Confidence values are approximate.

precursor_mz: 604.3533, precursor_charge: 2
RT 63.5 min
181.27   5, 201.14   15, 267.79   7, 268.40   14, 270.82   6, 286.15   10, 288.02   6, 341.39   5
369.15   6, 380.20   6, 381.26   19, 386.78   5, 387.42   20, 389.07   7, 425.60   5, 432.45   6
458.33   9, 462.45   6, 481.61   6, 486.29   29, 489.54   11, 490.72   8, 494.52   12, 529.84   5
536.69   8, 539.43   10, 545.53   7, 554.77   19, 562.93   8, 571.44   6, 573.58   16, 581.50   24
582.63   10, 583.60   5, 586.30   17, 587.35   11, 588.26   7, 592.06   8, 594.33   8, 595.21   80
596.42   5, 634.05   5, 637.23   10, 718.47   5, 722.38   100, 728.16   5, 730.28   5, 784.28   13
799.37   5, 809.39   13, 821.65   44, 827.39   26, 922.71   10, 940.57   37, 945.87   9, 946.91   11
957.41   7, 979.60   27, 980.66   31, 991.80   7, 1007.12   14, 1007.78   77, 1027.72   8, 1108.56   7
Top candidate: VTGEVLDILSR[Label:13C(6)] - almost certain
Bonds covered: 8 of 10
Protein: Flotillin-1 (Flot1, O08917)
Protein's organism: Mus musculus
Observed mass: 1206.692 Da
Residues the ladder does not order: G3-E4, L6-D7
Peak annotations:
181.27 → y1
268.40 → y2
381.26 → y3
494.52 → y4
722.38 → y6
821.65 → y7
1007.78 → y9
1108.56 → y10
554.77 → y10²⁺
201.14 → b2
387.42 → b4
486.29 → b5
827.39 → b8
940.57 → b9
1027.72 → b10
369.15 → b4-H2O
581.50 → b6-H2O
809.39 → b8-H2O
458.33 → a5
571.44 → a6
595.21 → precursor-H2O²⁺
582.63 → b6-H2O 13C

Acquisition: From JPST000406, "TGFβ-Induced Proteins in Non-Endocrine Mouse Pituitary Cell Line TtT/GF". The specimen is from Mus musculus. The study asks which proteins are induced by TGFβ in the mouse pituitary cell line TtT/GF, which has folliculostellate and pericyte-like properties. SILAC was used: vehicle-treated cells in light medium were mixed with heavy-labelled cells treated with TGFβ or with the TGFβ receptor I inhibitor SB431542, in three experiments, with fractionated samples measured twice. Recorded for this sample: strain: TtT/GF; material: cultured cells; silac mix: vehicle (light) and SB431542 TGFβ receptor I inhibitor (heavy); fraction: fraction 4. Enzyme used for proteolysis: trypsin. The spectra were recorded on LTQ Orbitrap. The fragment scans are low resolution (about ±0.5 m/z).